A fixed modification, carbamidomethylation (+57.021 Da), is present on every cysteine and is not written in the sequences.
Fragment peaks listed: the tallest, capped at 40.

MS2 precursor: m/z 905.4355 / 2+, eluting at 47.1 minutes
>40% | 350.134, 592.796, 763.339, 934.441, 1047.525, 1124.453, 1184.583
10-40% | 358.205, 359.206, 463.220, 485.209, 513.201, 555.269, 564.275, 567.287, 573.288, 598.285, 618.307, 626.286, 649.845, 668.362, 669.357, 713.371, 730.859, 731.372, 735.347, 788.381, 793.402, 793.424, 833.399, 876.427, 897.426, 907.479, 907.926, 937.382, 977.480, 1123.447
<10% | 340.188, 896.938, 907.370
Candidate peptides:
1) YADYLHITSQCVPS(+27.99)K (prob. 65%)
2) YADYLHITS(+27.99)QCVPSK (prob. 20%)
The fragments leave the site open.
Precursor neutral mass: 1808.856 Da
Fragment matches for the first candidate: {"y8+": 934.441, "b6+": 763.339, "y10+": 1184.583, "b3+": 350.134, "y10++": 592.796, "y9+": 1047.525, "b7+": 876.427, "y5+": 618.307, "a6+": 735.347, "b5+": 626.286, "y7+": 833.399, "y12++": 730.859, "b8+": 977.480, "a4+": 485.209, "internal ADYL": 463.220, "b4+": 513.201, "y13++": 788.381}

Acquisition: Organism: Adineta vaga. Sample details: material: whole animal soluble protein extract. The protease used was trypsin. Data were collected on timsTOF Pro.